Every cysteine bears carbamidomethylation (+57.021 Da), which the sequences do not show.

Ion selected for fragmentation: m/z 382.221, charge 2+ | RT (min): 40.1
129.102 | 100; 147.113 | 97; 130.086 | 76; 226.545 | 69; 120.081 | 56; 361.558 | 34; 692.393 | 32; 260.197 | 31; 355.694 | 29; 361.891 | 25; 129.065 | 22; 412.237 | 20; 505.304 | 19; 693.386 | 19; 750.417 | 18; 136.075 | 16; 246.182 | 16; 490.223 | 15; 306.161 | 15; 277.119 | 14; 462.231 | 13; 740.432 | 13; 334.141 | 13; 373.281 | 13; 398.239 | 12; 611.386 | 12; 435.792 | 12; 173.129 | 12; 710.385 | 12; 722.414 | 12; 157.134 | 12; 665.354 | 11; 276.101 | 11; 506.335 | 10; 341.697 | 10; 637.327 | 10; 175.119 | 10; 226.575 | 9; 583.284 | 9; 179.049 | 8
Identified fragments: 147.113 -> y1 +K; 246.182 -> y2 +V; 506.335 -> y4 +FL; 692.393 -> y6 +GE; 129.065 -> b2 +AG; 129.102 -> y1-H2O; 130.086 -> y1-NH3; 334.141 -> internal GEF; 120.081 -> immonium F
Candidates:
#1 AGEFLVK, firm, 98%
Elemental formula: C36H58N8O10; Backbone bonds with an ion: 5 of 6; Organism: Fervidobacterium changbaicum; Specificity: one end was not made by the enzyme; Order not fixed by the main ion series: F4-L5

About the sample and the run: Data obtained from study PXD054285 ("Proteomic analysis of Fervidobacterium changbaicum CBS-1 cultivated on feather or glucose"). The material is from Fervidobacterium changbaicum. The sample: strain: CBS-1; genome: CP026721. The digestion used trypsin. What were the spectra measured on? Orbitrap Exploris 480.